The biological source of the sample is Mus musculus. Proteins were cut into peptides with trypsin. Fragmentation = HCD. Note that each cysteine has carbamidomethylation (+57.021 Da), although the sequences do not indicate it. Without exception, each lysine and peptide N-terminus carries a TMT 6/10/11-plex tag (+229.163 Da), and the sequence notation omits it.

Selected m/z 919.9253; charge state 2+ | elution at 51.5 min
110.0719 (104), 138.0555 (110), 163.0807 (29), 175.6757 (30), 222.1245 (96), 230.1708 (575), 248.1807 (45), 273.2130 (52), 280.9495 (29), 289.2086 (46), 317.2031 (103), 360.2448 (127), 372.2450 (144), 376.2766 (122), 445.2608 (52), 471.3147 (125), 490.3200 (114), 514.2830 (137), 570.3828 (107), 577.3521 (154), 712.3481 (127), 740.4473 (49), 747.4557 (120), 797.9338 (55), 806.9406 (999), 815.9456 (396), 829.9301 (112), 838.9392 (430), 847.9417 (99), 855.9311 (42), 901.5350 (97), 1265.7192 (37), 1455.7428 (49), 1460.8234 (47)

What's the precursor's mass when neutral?
1837.836 Da [(m/z − 1.00728) × 2].

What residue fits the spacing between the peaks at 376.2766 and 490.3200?
The two peaks differ by 114.0434; this matches asparagine (N), residue mass 114.0429.

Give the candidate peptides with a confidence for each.
SQS(+79.97)M(+15.99)DAM(+15.99)GLSNK - confident

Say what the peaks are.
230.17 (whole tag), 577.35 (y3), 514.28 (b3-98), 376.28 (y1), 747.46 (y5), 490.32 (y2), 317.20 (b1), 901.54 (y7-64), 445.26 (b2), 289.21 (a1)